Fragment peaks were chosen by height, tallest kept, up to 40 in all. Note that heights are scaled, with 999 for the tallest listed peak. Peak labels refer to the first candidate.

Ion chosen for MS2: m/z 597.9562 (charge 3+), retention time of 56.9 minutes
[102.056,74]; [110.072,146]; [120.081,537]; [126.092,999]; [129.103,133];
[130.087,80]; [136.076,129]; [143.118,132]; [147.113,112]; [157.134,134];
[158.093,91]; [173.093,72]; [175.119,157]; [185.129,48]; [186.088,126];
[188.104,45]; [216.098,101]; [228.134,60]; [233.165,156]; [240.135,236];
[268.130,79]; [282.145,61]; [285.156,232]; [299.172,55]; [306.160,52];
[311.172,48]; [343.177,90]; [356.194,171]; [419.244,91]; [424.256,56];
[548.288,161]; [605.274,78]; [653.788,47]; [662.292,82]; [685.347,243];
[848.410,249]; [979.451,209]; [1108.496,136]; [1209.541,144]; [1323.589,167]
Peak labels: 175.119 = y1 +R; 306.160 = y2 +M; 419.244 = y3 +I; 548.288 = y4 +E; 685.347 = y5 +H; 343.177 = y5²⁺; 848.410 = y6 +Y; 979.451 = y7 +M; 1108.496 = y8 +E; 1209.541 = y9 +T; 605.274 = y9²⁺; 1323.589 = y10 +N; 662.292 = y10²⁺; 285.156 = b2 +[+42.0106]-KN; 356.194 = b3 +A; 158.093 = y1-NH3; 653.788 = y10-NH3²⁺; 268.130 = b2-NH3; 143.118 = a1; 157.134 = internal AI-CO; 185.129 = internal AI; 186.088 = internal NA; 188.104 = internal NT-CO; 216.098 = internal NT; 228.134 = internal IN; 299.172 = internal NAI; 102.056 = E immonium; 110.072 = H immonium; 136.076 = Y immonium
Sequence: [+42.0106]-KNAINTEMYHEIMR
Certainty: 98%
Modifications: acetylation on the N-terminus; Molecular formula: C76H122N22O24S2; Calculated mass: 1790.8444 Da; Mass error: +1.3 ppm; Share of listed intensity explained: 59%; Cleavages seen: 12 of 13; Taxon: Homo sapiens; Measured neutral mass: 1790.847 Da

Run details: The origin of the sample is Homo sapiens. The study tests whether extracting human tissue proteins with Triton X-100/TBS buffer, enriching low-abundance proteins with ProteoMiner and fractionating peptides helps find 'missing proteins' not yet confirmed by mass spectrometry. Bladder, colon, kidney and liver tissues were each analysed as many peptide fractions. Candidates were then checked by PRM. Protease: trypsin. Fragmentation | HCD.